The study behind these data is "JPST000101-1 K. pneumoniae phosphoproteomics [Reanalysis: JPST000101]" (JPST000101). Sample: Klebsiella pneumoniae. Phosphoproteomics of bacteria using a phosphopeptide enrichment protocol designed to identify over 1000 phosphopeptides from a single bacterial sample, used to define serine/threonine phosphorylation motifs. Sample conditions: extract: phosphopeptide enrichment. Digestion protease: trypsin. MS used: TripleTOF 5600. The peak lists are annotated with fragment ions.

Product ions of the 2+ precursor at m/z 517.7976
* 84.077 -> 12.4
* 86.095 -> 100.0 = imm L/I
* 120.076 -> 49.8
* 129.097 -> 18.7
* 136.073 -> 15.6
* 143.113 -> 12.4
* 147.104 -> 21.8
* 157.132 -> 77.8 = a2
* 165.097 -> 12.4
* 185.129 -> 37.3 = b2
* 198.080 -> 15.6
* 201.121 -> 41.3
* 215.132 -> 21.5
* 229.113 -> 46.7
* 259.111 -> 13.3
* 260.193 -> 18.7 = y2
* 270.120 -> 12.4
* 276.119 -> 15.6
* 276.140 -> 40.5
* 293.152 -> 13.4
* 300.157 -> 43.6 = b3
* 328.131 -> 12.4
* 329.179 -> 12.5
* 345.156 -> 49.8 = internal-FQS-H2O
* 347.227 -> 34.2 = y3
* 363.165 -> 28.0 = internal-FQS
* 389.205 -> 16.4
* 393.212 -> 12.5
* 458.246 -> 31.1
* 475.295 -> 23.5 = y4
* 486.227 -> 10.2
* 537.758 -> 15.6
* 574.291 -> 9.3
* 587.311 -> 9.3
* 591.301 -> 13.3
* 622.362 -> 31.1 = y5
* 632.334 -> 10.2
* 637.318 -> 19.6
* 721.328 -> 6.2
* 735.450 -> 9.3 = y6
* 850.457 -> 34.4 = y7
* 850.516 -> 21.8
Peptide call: AIDIFQSLK (99%)
Chemical formula: C48H79N11O14 | Calculated monoisotopic mass: 1033.5808 Da | Precursor mass error: -0.1 ppm | Share of listed intensity explained: 46% | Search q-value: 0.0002 | Observed mass: 1033.581 Da | Order taken from the database: A1-I2, L8-K9